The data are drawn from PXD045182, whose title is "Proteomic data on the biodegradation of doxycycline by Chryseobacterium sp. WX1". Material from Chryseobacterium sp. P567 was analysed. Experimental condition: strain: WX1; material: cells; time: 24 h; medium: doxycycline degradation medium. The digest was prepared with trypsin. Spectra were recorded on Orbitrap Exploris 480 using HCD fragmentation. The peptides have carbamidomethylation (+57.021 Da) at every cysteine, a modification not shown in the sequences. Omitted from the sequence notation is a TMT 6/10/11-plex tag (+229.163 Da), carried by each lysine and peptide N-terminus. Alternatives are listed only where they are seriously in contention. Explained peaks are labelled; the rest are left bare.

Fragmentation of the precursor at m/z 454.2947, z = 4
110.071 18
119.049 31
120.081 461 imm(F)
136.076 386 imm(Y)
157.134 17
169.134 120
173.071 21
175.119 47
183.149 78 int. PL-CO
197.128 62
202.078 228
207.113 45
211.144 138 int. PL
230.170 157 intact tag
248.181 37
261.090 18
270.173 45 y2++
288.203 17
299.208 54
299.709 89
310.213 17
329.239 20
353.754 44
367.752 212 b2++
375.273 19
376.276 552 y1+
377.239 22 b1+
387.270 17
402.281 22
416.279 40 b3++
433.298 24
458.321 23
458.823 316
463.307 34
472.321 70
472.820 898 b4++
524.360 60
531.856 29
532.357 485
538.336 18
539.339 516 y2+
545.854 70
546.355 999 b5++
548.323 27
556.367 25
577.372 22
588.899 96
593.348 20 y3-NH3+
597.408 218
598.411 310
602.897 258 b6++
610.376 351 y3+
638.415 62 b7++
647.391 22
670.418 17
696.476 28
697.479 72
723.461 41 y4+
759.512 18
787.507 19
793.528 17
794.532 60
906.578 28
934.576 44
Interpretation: FKPLFLAYK
Probability correct: 0.99
Molecular formula: C83[13C]12H147N14[15N]3O17; Calculated mass: 1813.1474 Da; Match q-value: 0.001